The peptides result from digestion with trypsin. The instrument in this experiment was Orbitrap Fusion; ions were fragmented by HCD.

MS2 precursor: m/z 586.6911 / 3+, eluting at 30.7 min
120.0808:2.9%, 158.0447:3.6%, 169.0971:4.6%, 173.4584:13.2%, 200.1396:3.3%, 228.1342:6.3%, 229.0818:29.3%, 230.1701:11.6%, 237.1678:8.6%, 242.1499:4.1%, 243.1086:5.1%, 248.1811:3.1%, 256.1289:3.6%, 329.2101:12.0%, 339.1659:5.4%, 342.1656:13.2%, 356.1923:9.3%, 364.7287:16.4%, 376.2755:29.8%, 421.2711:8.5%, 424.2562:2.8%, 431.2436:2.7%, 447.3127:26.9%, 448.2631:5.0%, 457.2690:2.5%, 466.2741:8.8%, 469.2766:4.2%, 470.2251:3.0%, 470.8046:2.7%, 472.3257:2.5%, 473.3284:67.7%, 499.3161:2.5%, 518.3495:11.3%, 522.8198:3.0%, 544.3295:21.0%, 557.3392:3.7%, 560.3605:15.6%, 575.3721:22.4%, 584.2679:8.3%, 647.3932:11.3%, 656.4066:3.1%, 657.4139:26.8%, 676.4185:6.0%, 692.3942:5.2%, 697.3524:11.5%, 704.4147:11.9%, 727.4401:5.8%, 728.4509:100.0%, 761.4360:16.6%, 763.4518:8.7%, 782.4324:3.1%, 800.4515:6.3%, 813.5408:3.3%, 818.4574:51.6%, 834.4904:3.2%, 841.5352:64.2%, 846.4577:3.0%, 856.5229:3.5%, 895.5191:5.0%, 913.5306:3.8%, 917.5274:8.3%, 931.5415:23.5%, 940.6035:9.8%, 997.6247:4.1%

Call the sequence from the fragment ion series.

The precursor ion at m/z 586.6911 carries charge 3+, so its neutral mass is 1757.051 Da.

y ladder as read from the C-terminus, with water plus a proton (19.018) as the base:
y1 376.2755: +357.2577 = K(+229.16)
y2 473.3284: +97.0529 = P
y3 560.3605: +87.0321 = S
y4 647.3932: +87.0327 = S
y5 704.4147: +57.0215 = G
y6 761.4360: +57.0213 = G
y7 818.4574: +57.0214 = G
y8 917.5274: +99.0700 = V
Whole peptide (MH+) minus the last y ion: 840.53 = an unresolved gap

b series, read from the N-terminus, starting from a proton (1.007):
b2 431.2436: +430.2363 = a gap that may be N + S, after taking off the terminal +229.16 (this step gives no order)
b3 544.3295: +113.0859 = L/I
b4 657.4139: +113.0844 = L/I
b5 728.4509: +71.0370 = A
b6 841.5352: +113.0843 = L/I
b7 940.6035: +99.0683 = V
b8 997.6247: +57.0212 = G

Putting the steps together: [430.2363]LLALVGGGSSPK(tmt). This is not a full sequence. Each L may be isoleucine.

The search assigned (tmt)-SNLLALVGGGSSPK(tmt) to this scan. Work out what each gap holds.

430.2363: (tmt)-SN, 430.238 by calculation
The whole peptide comes to 1757.045 Da, against 1757.051 measured.

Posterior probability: 99%
Peak labels:
- 200.1396: int NL-CO
- 228.1342: int NL
- 230.1701: intact tag
- 237.1678: y2^2+
- 376.2755: y1
- 431.2436: b2
- 473.3284: y2
- 544.3295: b3
- 560.3605: y3
- 647.3932: y4
- 657.4139: b4
- 704.4147: y5
- 728.4509: b5
- 761.4360: y6
- 800.4515: y7-H2O
- 813.5408: a6
- 818.4574: y7
- 841.5352: b6
- 917.5274: y8
- 940.6035: b7
- 997.6247: b8